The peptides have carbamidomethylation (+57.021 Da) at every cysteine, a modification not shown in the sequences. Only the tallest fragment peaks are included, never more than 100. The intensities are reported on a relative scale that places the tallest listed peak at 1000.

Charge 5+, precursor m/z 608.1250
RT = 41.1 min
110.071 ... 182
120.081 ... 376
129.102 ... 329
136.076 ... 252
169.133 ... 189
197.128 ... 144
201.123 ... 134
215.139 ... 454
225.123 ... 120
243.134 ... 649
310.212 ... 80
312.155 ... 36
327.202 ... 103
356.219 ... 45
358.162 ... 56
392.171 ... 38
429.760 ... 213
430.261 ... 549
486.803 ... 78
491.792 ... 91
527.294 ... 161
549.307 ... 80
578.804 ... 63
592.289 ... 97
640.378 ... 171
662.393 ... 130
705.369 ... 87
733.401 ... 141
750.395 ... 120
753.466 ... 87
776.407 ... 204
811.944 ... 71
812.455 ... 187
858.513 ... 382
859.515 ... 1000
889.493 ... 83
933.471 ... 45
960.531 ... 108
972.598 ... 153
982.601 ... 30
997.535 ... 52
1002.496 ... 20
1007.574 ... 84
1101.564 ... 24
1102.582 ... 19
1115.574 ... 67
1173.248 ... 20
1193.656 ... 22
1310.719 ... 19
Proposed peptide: RIQEIIEDLEAQVTLECAIPQKFHR (strong, 90%)
Modified residues: only the fixed ones
Monoisotopic mass: 3035.5862 Da
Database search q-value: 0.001
Source protein: Vigilin (HDLBP, Q00341)
Protein positions: 862-886
Protein's organism: Homo sapiens
Interpreted peaks: 110.071 Imm-H | 120.081 Imm-F | 527.294 b4 | 578.804 y9++ | 640.378 b5 | 750.395 y12++ | 753.466 b6 | 812.455 y6 | 997.535 b8

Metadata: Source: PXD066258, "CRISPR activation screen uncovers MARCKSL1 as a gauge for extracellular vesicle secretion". The sample analysed here came from Homo sapiens. TurboID streptavidin pull-down gel bands; reduction, alkylation, in-gel trypsin digestion. Protein digestion was performed with trypsin. Note that fragmentation was by HCD.